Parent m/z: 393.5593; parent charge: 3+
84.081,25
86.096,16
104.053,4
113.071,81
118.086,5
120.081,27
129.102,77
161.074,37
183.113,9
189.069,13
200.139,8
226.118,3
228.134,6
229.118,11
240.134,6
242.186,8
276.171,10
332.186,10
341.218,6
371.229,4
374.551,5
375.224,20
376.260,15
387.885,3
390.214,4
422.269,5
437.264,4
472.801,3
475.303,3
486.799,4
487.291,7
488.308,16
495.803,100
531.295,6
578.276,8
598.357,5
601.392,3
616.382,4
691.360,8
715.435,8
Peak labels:
ion	m/z
y1 +V	118.086
y3 +KE	375.224
y4 +L	488.308
y5 +L	601.392
y6 +N	715.435
y7(2+) +K	422.269
y8(2+) +F	495.803
y9(3+) +M	374.551
b2 +GM	189.069
b5 +FKN	578.276
b6 +L	691.360
b9(2+) +LKE	531.295
y2-18	229.118
y8-18(2+)	486.799
y8-17(2+)	487.291
a2	161.074
precursor-17(3+)	387.885
NL-28 internal	200.139
NL internal	228.134
LK internal	242.186
FK internal	276.171
NLL internal	341.218
LKE internal	371.229
FKN internal	390.214
imm. K-17	84.081
imm. L/I	86.096
imm. M	104.053
imm. F	120.081
ID: GMFKNLLKEV, probability 0.99
Mods: none | Chemical formula: C54H91N13O14S | Calculated monoisotopic mass: 1177.6529 Da | Matched intensity: 63% | Bond coverage: 8 of 9 | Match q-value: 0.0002 | Protein: DNA-directed RNA polymerase II subunit RPB2 (POLR2B, P30876) | Location: 406-415 | Taxon: Homo sapiens | Neutral mass: 1177.656 Da | Residues the ladder does not order: K8-E9

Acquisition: Sample from Homo sapiens. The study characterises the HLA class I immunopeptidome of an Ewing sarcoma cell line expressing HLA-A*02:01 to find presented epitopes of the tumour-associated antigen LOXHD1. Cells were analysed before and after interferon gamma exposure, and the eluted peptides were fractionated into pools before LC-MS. No protease was added before measurement. Mass spectrometer Orbitrap Fusion, fragmentation HCD.